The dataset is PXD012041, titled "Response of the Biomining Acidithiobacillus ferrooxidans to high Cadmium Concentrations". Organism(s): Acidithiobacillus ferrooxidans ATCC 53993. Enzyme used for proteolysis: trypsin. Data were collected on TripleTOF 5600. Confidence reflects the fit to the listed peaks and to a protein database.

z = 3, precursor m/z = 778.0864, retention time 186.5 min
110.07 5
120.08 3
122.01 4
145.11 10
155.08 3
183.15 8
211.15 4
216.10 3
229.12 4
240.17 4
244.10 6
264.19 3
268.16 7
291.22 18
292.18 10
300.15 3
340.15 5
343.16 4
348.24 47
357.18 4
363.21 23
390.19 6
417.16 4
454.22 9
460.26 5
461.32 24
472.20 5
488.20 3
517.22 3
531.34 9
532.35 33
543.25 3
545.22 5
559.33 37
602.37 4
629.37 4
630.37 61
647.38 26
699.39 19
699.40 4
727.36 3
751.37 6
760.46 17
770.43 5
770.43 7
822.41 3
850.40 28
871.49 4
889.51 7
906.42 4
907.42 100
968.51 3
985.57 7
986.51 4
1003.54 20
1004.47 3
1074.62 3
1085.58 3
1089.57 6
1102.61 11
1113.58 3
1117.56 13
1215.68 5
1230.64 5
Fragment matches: {"y1 +K(itraq4)": 291.22, "y2 +G": 348.24, "y3 +L": 461.32, "y4 +A": 532.35, "y5 +D": 647.38, "y6 +L": 760.46, "y7 +E": 889.51, "y8 +N": 1003.54, "y9 +V": 1102.61, "y10 +L": 1215.68, "b1 +(itraq4)-F": 292.18, "b2 +A": 363.21, "b3 +P": 460.26, "b4 +V": 559.33, "b5 +A": 630.37, "b7 +C(mmts)A": 850.40, "b8 +G": 907.42, "b9 +P": 1004.47, "b10 +L": 1117.56, "b11 +L": 1230.64, "y5-H2O": 629.37, "y7-H2O": 871.49, "y8-NH3": 986.51, "y9-NH3": 1085.58, "a1": 264.19, "a4": 531.34, "a5": 602.37, "internal APV": 268.16, "internal LDA": 300.15, "internal PVAC(mmts)": 417.16, "internal NELD": 472.20, "internal PVAC(mmts)A": 488.20, "internal PVAC(mmts)AG": 545.22}
Candidate: (itraq4)-FAPVAC(mmts)AGPLLVNELDALGK(itraq4) (prob. 99%)
Monoisotopic mass: 2331.2574 Da | Share of listed intensity explained: 77% | Protein match: Phosphoglycerate kinase (pgk, B5ERJ0) | Residues: 163-182 | Species: Acidithiobacillus ferrooxidans | Neutral mass: 2331.237 Da | Residues whose order the peaks leave open: C6-A7